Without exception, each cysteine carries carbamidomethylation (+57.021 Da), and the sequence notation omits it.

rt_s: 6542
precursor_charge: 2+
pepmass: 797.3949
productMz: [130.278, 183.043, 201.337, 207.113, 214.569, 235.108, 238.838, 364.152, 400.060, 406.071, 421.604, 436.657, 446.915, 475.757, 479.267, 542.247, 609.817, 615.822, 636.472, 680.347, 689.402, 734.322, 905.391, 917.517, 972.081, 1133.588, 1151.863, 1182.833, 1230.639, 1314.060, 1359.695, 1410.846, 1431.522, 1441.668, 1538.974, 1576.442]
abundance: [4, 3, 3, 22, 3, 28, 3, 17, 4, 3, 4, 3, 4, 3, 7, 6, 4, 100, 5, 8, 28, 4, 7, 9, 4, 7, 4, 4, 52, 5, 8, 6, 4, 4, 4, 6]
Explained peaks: 207.113 (a2), 235.108 (b2), 364.152 (b3), 479.267 (y4), 542.247 (internal PSEK[Succinyl]), 615.822 (y10^2), 680.347 (y11^2), 689.402 (y6), 905.391 (b7), 917.517 (y7), 1133.588 (y9), 1230.639 (y10), 1359.695 (y11)
Potential peptides:
1. SFEPSEK[Succinyl]PIFNAK [0.90]
PTMs: succinylation on K7; Formula: C73H108N16O24; Calculated mass: 1592.7722 Da; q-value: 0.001; Protein match: ATP synthase subunit gamma, mitochondrial (ATP3, P38077); Position in protein: 207-219; Taxon: Saccharomyces cerevisiae; Cleavage: one end was not made by the enzyme

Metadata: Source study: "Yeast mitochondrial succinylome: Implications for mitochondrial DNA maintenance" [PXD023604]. Source species: Saccharomyces cerevisiae. Experimental condition: material: mitochondria (mitoplasts); genotype: wild type; extract: anti-succinyllysine enrichment. The proteins underwent trypsin digestion. MS2 spectra: HCD, acquired on LTQ Orbitrap Elite.